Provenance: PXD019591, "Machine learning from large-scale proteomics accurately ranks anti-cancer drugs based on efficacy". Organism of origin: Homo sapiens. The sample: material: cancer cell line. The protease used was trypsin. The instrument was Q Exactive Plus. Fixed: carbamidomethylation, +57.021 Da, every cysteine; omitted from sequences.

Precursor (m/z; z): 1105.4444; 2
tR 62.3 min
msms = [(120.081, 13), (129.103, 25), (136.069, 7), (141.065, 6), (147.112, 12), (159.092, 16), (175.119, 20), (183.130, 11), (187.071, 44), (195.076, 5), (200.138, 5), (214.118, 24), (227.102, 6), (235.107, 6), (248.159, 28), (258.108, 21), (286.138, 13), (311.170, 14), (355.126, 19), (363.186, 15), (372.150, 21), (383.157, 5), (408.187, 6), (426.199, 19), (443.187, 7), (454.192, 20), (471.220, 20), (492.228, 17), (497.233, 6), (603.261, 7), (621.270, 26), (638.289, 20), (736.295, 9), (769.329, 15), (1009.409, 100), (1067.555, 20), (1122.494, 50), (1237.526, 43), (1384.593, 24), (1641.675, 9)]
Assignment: GEVNAADAFDIGS[+79.9663]FDEEDTK
Conf.: 0.99
Modifications: phosphorylation on S13
Molecular formula: C90H133N22O41P
Mass error: +0.3 ppm
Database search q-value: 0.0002
Measured neutral mass: 2208.874 Da
Stretches of unproven order: G1-E2, N4-A5, A6-F14
Peak assignments: immonium F 120.081, y1-H2O 129.103, y1 147.112, b2 187.071, int. VN 214.118, y2 248.159, int. AAD 258.108, b3 286.138, y3 363.186, int. NAAD 372.150, b4-NH3 383.157, b5-NH3 454.192, b5 471.220, y4 492.228, y5-H2O 603.261, y5 621.270, y6 736.295, y9-H3PO4 1009.409, y10-H3PO4 1122.494, y11-H3PO4 1237.526, y12-H3PO4 1384.593, y15-H3PO4 1641.675